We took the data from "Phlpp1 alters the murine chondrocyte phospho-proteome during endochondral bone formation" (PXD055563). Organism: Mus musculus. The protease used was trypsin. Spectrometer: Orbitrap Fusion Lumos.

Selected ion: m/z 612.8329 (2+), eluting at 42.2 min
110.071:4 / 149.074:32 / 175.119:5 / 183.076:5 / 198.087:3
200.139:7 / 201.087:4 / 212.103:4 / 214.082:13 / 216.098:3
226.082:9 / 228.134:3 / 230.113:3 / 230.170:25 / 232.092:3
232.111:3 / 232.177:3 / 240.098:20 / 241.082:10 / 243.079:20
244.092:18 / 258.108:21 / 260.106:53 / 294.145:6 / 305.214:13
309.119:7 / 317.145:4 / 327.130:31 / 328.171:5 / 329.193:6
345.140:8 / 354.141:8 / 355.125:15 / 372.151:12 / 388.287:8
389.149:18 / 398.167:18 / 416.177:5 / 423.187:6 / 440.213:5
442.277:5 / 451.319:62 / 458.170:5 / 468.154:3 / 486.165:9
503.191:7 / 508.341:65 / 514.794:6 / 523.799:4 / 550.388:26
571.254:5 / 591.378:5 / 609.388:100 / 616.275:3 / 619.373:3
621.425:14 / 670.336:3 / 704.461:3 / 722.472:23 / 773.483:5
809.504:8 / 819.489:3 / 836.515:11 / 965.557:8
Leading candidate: MQENITGK(tmtpro) - 99%
Modifications: a TMTpro tag on K8
Elemental formula: C45[13C]7H90N12[15N]2O17S
Monoisotopic mass: 1223.6505 Da
Explained intensity: 61%
Protein match: Ribosomal L1 domain-containing protein 1 (Rsl1d1, Q8BVY0)
Taxon: Mus musculus
Neutral mass: 1223.651 Da
Residues the ladder does not order: M1-Q2
Peak assignments: 451.319 is y1; 508.341 is y2; 609.388 is y3; 722.472 is y4; 836.515 is y5; 965.557 is y6; 260.106 is b2; 389.149 is b3; 503.191 is b4; 616.275 is b5; 591.378 is y3-H2O; 704.461 is y4-H2O; 819.489 is y5-NH3; 243.079 is b2-NH3; 486.165 is b4-NH3; 232.111 is a2; 200.139 is NI-CO internal; 216.098 is EN-CO internal; 226.082 is EN-H2O internal; 228.134 is NI internal; 230.113 is QE-CO internal; 240.098 is QE-H2O internal; 244.092 is EN internal; 258.108 is QE internal; 354.141 is QEN-H2O internal; 372.151 is QEN internal; 305.214 is intact tag